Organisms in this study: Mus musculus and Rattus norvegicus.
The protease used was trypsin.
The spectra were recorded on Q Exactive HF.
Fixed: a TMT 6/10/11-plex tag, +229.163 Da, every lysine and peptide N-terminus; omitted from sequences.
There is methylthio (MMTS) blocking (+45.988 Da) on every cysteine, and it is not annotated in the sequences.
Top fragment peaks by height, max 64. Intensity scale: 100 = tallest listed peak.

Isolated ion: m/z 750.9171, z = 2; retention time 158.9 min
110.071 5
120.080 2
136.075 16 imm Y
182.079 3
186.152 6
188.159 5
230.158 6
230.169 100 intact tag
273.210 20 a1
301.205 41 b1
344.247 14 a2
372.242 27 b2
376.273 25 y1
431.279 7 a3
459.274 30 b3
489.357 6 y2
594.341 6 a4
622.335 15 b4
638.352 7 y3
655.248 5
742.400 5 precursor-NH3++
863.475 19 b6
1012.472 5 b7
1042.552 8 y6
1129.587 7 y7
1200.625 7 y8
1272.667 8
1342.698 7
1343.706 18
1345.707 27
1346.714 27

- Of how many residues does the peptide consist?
  Number of residues: 9.

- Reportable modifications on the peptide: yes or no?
  The answer is no.

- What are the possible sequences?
  - AASYQLCLK, 0.99

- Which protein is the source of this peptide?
  PDZ and LIM domain protein 3 (Pdlim3, O70209, Mus musculus), residues 71 to 79; number of other genes with the same peptide: 1.

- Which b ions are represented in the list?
  b1, b2, b3, b4, b6 and b7.

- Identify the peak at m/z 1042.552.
  m/z 1042.552 is identified as y6, representing the last 6 residues (YQLCLK), charge 1+.

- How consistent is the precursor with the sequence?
  Calculated m/z: 750.9196; error: -3.3 ppm.